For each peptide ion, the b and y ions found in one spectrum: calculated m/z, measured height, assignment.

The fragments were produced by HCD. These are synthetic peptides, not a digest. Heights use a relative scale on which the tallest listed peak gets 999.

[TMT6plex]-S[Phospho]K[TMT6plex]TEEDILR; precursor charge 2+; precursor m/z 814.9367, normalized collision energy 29
175.119	490	y1
288.203	60	y2
397.169	60	b1
401.287	999	y3
516.314	220	y4
614.797	50	b6++
616.856	290	y8++
645.357	170	y5
671.339	50	b7++
727.881	30	b8++
875.447	70	y7
984.517	20	b4
1113.559	30	b5
1228.586	70	b6
1232.705	60	y8

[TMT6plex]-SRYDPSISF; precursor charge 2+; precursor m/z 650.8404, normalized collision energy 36
166.086	70	y1
253.118	90	y2
376.200	999	b4++
424.727	20	b5++
453.234	10	y4
468.243	130	b6++
473.303	20	b2
524.785	50	b7++
550.287	30	y5
568.301	60	b8++
751.394	190	b4
935.478	60	b6
1048.562	20	b7

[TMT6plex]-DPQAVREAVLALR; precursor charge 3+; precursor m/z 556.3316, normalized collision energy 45
175.119	999	y1
288.203	89	y2
359.240	111	y3
448.761	44	b6++
472.324	178	y4
513.282	133	b7++
548.801	200	b8++
571.393	133	y5
598.335	266	b9++
641.346	266	b4
642.430	222	y6
654.877	200	b10++
690.396	89	b11++
740.414	67	b5
771.472	244	y7

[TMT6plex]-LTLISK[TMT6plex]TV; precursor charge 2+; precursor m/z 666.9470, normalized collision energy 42
219.134	20	y2
343.254	779	b1
444.302	879	b2
445.300	90	y6++
557.386	999	b3
557.884	240	b6++
576.392	250	y3
608.407	130	b7++
663.424	769	y4
670.470	659	b4
757.502	250	b5
776.508	390	y5
889.592	250	y6
990.640	390	y7

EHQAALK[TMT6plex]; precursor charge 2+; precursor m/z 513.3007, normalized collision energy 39
267.109	919	b2
376.276	599	y1
395.167	340	b3
448.779	230	y6++
466.204	90	b4
489.360	589	y2
537.242	80	b5
560.397	639	y3
631.434	999	y4
759.493	639	y5

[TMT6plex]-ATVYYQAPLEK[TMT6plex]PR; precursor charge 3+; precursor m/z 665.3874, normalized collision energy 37
175.119	230	y1
272.172	200	y2
301.207	190	b1
315.218	90	y3++
402.255	240	b2
484.808	340	y6++
501.323	689	b3
520.327	100	y7++
629.430	110	y3
664.387	999	b4
747.419	80	y10++
758.472	90	y4
827.450	350	b5
847.477	30	y12++
861.995	30	b11++
955.509	170	b6
968.609	579	y6
1026.546	110	b7
1039.646	250	y7
1167.705	120	y8
1330.768	70	y9
1493.831	80	y10

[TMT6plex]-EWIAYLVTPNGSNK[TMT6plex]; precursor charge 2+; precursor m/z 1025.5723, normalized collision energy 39
359.213	999	b1
376.276	270	y1
490.319	190	y2
545.292	999	b2
577.351	110	y3
634.372	210	y4
658.376	689	b3
729.413	869	b4
748.415	90	y5
845.468	959	y6
846.470	190	y13++
892.477	589	b5
946.516	350	y7
1005.561	360	b6
1045.584	180	y8
1104.629	170	b7
1158.668	110	y9
1205.677	70	b8
1321.731	80	y10
1392.768	90	y11
1505.853	10	y12

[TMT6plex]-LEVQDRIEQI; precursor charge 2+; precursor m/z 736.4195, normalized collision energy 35
343.254	999	b1
472.297	833	b2
485.780	333	b6++
542.322	166	b7++
571.365	500	b3
606.843	833	b8++
658.388	666	y5
670.872	500	b9++
699.424	333	b4
814.451	666	b5
901.474	166	y7
1000.542	166	y8
1129.585	500	y9

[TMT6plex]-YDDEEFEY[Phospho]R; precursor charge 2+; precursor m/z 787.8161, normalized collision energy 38
175.119	649	y1
393.234	230	b1
418.149	999	y2
508.260	470	b2
547.191	70	y3
623.287	689	b3
694.260	260	y4
752.330	280	b4
823.302	50	y5
881.373	500	b5
952.345	220	y6
1028.441	180	b6
1067.372	200	y7
1157.484	250	b7
1182.399	110	y8
1400.513	100	b8

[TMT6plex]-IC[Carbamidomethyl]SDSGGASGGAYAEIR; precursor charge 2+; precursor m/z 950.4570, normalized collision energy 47
175.119	999	y1
288.203	819	y2
343.254	500	b1
417.246	30	y3
488.283	50	y4
503.285	210	b2
590.317	100	b3
705.344	440	b4
792.376	120	b5
836.426	50	y8
849.397	140	b6
906.419	230	b7
977.456	140	b8
1064.488	40	b9
1121.509	40	b10
1178.531	100	b11
1195.570	130	y13
1249.568	40	b12

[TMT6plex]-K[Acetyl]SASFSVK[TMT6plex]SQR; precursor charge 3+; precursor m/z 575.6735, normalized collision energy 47
175.119	999	y1
244.158	80	b2++
303.178	100	y2
323.192	90	b4++
390.210	210	y3
400.276	659	b1
487.308	519	b2
558.345	529	b3
619.856	130	y9++
645.377	629	b4
663.372	420	y10++
747.467	120	y4
775.951	110	b10++
792.445	150	b5
846.536	90	y5
879.477	330	b6
933.568	160	y6
978.546	120	b7
1080.636	100	y7
1167.668	90	y8
1325.737	240	y10

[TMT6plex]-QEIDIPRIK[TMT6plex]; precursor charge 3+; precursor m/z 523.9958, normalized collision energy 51
323.234	20	y3++
358.229	659	b1
371.760	140	y4++
376.276	569	y1
428.303	150	y5++
487.271	999	b2
489.360	460	y2
542.358	20	y7++
600.355	190	b3
645.461	10	y3
715.382	929	b4
742.514	50	y4
828.466	50	b5
855.598	50	y5